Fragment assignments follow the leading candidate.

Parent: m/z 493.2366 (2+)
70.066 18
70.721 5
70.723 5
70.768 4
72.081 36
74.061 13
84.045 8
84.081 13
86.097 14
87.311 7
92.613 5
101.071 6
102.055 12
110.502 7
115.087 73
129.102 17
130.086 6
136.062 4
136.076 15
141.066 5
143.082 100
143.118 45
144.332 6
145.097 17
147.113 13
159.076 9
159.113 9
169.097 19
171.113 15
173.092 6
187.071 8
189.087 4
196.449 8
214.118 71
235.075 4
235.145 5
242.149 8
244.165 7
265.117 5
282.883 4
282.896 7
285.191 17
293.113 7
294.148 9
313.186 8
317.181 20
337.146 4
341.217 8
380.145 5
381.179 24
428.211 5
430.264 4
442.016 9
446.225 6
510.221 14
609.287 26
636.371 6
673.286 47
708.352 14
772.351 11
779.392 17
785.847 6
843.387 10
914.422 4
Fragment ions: 72.08 is V immonium | 84.05 is E-H2O immonium | 84.08 is K-NH3 immonium | 102.06 is E immonium | 115.09 is a2+ | 129.10 is y1-H2O+ | 130.09 is y1-NH3+ | 136.08 is Y immonium | 143.08 is b2+ | 143.12 is internal-AV-CO | 147.11 is y1+ | 171.11 is internal-AV | 214.12 is b3+ | 235.08 is internal-SM(ox) | 242.15 is internal-AAV | 265.12 is internal-YE-CO | 285.19 is a4+ | 293.11 is internal-YE | 294.15 is y2+ | 313.19 is b4+ | 317.18 is y3-CH4SO+ | 337.15 is y5++ | 380.15 is internal-YES | 381.18 is y3+ | 446.23 is y4-CH4SO+ | 510.22 is y4+ | 609.29 is y5-CH4SO+ | 673.29 is y5+ | 708.35 is y6-CH4SO+ | 772.35 is y6+ | 779.39 is y7-CH4SO+ | 843.39 is y7+ | 914.42 is y8+
Proposed peptide: AAAVYESM(ox)K (99%)
Mods: oxidation on M8
Elemental formula: C42H68N10O15S
Calculated mass: 984.4586 Da
Matched intensity: 74%
Bond coverage: 8 of 8
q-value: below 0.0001
Source protein: Dehydrogenase/reductase SDR family member 11 (DHRS11, A0A671YFM2)
Species: Sparus aurata
Measured neutral mass: 984.459 Da
Stretches of unproven order: none

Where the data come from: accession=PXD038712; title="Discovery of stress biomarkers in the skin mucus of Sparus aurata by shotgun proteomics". The sample analysed here came from Sparus aurata. Recorded for this sample: material: skin mucus; treatment: hypoxia. The proteins were cleaved with trypsin. The measurements were made on Q Exactive.